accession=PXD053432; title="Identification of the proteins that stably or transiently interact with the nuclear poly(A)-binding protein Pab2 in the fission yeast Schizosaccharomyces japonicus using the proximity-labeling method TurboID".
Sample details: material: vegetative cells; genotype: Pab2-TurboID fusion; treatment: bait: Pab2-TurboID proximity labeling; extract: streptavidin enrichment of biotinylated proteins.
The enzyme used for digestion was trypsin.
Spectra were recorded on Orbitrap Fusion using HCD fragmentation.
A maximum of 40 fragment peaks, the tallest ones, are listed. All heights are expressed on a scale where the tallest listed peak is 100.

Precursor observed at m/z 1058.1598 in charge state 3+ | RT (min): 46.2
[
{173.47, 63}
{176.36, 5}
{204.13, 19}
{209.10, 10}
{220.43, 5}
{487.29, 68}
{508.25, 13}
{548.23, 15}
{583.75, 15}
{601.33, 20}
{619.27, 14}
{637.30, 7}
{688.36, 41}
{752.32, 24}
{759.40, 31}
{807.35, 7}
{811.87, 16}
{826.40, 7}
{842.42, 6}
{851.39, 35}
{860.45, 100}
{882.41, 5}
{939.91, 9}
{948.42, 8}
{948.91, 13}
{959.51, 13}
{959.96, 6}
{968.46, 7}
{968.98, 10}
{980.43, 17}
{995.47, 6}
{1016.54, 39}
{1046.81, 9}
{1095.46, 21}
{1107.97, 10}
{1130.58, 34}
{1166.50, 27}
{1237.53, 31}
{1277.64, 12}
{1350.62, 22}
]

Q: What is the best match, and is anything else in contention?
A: AHGEIEDVEDAALGNTGDTFNGVTASNPSVGK (99%)

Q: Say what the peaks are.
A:
204.13 y2
209.10 b2
487.29 y5
508.25 b5
548.23 b10++
583.75 b11++
601.33 y6
619.27 b12++
637.30 b6
688.36 y7
752.32 b7
759.40 y8
811.87 b16++
826.40 y17++
851.39 b8
860.45 y9
939.91 b19-NH3++
948.42 b19++
959.51 y10
959.96 y20-NH3++
980.43 b9
995.47 y21-NH3++
1016.54 y11
1095.46 b10
1130.58 y12
1166.50 b11
1237.53 b12
1277.64 y13
1350.62 b13